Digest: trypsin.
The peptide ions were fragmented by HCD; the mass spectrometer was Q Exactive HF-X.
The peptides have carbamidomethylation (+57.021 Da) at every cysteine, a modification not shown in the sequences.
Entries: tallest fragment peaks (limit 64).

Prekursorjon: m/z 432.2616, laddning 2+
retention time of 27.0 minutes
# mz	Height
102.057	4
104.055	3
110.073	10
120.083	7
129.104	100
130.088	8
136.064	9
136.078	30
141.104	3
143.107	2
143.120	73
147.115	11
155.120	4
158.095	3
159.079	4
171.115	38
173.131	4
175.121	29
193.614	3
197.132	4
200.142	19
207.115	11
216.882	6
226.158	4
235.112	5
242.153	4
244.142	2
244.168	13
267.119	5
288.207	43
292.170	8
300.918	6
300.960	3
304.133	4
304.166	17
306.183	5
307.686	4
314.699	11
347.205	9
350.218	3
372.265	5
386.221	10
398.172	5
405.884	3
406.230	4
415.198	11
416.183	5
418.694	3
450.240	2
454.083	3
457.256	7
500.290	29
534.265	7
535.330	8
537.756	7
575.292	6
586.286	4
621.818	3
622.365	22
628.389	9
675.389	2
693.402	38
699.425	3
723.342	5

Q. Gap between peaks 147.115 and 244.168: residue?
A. Measured gap 97.053 versus residue mass 97.053: a match to proline (P).

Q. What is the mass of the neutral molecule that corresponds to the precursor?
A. The calculation (m/z − 1.00728) × 2 returns 862.509 Da.

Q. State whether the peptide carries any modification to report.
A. No.

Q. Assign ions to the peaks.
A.
  147.115 y1
  244.168 y2
  372.265 y3
  535.330 y4
  622.365 y5
  693.402 y6
  347.205 y6^2
  171.115 b2
  242.153 b3
  129.104 y1-H2O
  130.088 y1-NH3
  226.158 y2-H2O
  675.389 y6-H2O
  143.120 a2
  450.240 internal ASYK
  136.078 Imm-Y

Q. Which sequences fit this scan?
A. GLASYKPK [firm]

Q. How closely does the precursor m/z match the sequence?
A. The m/z calculates to 432.2529, so the error is +20.1 ppm.

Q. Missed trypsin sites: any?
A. No, none.

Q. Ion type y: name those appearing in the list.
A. y1, y2, y3, y4, y5 and y6.

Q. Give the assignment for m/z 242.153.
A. m/z 242.153 is identified as b3, representing the first 3 residues (GLA), charge 1+.